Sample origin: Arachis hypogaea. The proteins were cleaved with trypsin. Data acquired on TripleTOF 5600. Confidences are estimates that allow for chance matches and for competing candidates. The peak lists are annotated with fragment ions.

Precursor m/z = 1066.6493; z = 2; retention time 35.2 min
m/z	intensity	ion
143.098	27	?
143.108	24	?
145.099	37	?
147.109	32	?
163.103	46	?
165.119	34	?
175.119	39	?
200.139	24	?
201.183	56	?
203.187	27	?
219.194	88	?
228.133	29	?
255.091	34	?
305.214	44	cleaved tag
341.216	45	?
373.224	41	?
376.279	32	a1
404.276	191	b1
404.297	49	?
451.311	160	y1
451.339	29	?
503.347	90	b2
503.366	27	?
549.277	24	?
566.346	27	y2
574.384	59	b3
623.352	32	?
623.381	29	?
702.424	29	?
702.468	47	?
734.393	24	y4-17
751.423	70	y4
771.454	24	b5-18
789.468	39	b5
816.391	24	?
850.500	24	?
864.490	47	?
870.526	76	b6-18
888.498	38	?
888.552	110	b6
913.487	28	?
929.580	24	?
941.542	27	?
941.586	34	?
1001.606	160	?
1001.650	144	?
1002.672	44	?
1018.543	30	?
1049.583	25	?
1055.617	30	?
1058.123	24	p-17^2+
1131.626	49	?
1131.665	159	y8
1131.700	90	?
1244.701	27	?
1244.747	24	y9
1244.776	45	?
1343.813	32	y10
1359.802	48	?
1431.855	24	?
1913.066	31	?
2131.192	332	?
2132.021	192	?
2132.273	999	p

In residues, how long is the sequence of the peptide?
Residue count: 15.

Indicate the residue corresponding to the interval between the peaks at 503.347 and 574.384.
Peak-to-peak difference 71.037; matches alanine (A), residue mass 71.037.

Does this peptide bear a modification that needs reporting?
Yes, this peptide has an iTRAQ 8-plex tag on the N-terminus and an iTRAQ 8-plex tag on K15.

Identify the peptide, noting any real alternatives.
[+304.2054]-VVAQSVLPGILQGDK[+304.2054] (prob. 99%)

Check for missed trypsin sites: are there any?
Count: 0.